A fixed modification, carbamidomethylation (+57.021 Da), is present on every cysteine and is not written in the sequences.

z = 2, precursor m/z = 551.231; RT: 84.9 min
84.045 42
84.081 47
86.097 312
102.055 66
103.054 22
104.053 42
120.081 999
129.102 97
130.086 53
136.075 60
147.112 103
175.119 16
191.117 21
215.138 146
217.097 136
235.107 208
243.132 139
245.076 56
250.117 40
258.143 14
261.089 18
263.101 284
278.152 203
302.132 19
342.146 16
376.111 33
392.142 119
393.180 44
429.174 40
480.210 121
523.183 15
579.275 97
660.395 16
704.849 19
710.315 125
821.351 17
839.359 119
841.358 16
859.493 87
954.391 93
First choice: FDEMVSDMK
Chance of being right: 99%
Modified residues: none
Formula: C46H72N10O17S2
Calculated monoisotopic mass: 1100.4518 Da
Matched intensity: 72%
Cleavages seen: 8 of 8
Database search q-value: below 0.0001
Order not shown by the fragments: none
Fragment matches:
immonium E-H2O: 84.045
immonium K-NH3: 84.081
immonium E: 102.055
immonium M: 104.053
immonium F: 120.081
y1-H2O: 129.102
y1-NH3: 130.086
y1: 147.112
a2: 235.107
int(DE): 245.076
int(EM): 261.089
b2: 263.101
y2: 278.152
int(VSD): 302.132
b3: 392.142
y3: 393.180
y4: 480.210
b4: 523.183
y5: 579.275
y6: 710.315
y7-H2O: 821.351
y7: 839.359
y8: 954.391

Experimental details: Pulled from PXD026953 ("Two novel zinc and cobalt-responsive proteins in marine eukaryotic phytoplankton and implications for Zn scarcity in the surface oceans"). The sample: organism: Thalassiosira pseudonana; strain: CCMP1335; material: whole cells; treatment: zinc added (no cobalt); time: log phase; medium: EDTA-buffered trace metal seawater medium. Proteolytic enzyme: trypsin. The instrument was Q Exactive.